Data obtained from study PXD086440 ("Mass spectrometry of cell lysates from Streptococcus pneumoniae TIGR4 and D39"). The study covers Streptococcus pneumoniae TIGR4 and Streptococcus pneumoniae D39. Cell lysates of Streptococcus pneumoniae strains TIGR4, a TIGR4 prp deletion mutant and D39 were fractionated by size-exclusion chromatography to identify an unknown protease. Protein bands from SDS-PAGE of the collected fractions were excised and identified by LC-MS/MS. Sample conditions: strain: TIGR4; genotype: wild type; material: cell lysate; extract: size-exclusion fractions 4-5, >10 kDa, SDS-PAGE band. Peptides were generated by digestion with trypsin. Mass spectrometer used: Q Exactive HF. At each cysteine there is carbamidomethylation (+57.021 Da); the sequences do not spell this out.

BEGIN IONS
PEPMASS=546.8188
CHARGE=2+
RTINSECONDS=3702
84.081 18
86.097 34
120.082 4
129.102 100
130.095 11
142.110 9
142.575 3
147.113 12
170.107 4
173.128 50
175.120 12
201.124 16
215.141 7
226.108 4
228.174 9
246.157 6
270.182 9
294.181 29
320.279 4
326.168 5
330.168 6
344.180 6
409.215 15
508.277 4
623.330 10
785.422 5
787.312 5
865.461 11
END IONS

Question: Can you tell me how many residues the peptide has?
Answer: 9 residues.

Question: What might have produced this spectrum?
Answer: VKLETIDFK
Chance of being right: 99%

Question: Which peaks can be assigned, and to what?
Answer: y1-H2O (129.102); Imm-L/I (86.097); y2 (294.181); Imm-K-NH3 (84.081); y3 (409.215); y1 (147.113); y7 (865.461); y5 (623.330); b2 (228.174); internal-LET (344.180); internal-TID (330.168); internal-LET-H2O (326.168); Imm-F (120.082)

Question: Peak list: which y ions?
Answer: y1, y2, y3, y5 and y7.

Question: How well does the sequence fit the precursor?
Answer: The theoretical value, m/z 546.8186, yields a relative error of +0.4 ppm.

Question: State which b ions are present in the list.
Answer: b2.